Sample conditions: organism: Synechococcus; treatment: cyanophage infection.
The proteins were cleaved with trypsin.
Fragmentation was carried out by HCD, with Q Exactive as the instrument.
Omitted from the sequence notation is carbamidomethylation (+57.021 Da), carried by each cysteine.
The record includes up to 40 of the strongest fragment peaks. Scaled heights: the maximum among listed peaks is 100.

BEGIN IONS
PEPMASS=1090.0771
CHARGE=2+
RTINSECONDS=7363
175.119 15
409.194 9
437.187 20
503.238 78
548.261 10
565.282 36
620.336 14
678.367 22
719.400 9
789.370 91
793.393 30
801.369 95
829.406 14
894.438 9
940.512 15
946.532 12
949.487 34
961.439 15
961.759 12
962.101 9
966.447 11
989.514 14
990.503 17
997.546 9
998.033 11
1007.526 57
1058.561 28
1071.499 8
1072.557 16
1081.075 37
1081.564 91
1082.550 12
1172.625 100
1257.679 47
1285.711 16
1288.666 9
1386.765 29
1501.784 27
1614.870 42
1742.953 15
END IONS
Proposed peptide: NANHKLDTLPEGAVVGTSSLR
Probability correct: 0.99
Modifications: none; Calculated mass: 2178.1393 Da; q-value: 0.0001
Peak labels: y(1) at 175.12, a(4) at 409.19, b(4) at 437.19, b(5)-NH3 at 548.26, b(5) at 565.28, y(6) at 620.34, b(6) at 678.37, y(7) at 719.40, b(7) at 793.39, b(8) at 894.44, y(18)++ at 940.51, y(10) at 946.53, b(9)-H2O at 989.51, b(9)-NH3 at 990.50, y(19)++ at 997.55, b(9) at 1007.53, parent-H2O++ at 1081.08, parent-NH3++ at 1081.56, y(12) at 1172.63, y(13) at 1285.71, y(14) at 1386.77, y(15) at 1501.78, y(16) at 1614.87, y(17) at 1742.95